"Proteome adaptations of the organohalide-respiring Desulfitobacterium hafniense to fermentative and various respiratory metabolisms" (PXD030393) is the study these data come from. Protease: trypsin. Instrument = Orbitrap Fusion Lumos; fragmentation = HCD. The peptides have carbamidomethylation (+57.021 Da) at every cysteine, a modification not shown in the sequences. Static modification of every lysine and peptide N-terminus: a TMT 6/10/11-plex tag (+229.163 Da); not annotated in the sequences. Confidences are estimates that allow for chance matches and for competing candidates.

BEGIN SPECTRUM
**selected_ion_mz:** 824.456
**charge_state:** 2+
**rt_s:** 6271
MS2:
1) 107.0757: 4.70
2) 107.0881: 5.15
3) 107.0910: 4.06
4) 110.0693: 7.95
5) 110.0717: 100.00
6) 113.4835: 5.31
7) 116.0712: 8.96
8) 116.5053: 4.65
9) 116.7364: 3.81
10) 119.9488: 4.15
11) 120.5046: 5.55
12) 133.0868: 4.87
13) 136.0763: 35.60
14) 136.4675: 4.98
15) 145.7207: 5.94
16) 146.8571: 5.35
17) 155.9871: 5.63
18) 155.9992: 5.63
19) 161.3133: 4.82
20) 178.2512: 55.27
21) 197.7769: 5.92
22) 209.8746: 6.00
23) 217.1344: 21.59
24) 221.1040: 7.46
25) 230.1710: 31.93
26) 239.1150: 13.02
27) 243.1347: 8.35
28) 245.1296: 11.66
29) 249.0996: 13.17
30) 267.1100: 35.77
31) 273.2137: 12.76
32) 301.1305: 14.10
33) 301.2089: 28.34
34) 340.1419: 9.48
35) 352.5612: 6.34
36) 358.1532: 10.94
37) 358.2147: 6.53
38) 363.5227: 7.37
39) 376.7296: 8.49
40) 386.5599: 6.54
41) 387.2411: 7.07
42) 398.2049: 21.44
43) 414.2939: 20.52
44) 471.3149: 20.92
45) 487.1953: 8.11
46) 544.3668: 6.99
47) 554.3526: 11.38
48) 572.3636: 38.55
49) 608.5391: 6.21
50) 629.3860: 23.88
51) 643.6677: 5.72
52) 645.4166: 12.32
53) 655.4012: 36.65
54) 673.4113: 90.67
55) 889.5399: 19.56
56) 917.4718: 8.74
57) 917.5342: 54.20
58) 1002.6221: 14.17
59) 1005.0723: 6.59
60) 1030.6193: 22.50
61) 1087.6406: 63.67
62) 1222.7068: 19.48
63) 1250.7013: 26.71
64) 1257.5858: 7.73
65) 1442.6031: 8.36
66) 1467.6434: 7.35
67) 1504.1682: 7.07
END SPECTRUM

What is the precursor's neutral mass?
Take the m/z, subtract 1.00728, multiply what remains by 2, and you get 1646.897 Da.

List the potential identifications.
ALGTTPFLGYHEL
Estimated confidence: 0.99

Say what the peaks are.
imm H 110.0717 | b5 673.4113 | b9 1087.6406 | b7 917.5342 | b4 572.3636 | b5-18 655.4012 | internal-HE 267.1100 | imm Y 136.0763 | cleaved tag 230.1710 | b1 301.2089 | b10 1250.7013 | b8 1030.6193 | internal-PF-28 217.1344 | y3 398.2049 | b3 471.3149 | b2 414.2939 | a7 889.5399 | a10 1222.7068 | a8 1002.6221 | internal-YH 301.1305 | internal-HE-18 249.0996 | internal-HE-28 239.1150 | a1 273.2137 | a5 645.4166 | internal-PF 245.1296 | b4-18 554.3526 | internal-GYH 358.1532 | y2-18 243.1347 | internal-GYHE 487.1953 | a4 544.3668 | internal-PFL 358.2147

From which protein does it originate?
Alanine--tRNA ligase (alaS, Q24UT2), residues 450 to 462.

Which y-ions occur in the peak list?
y3.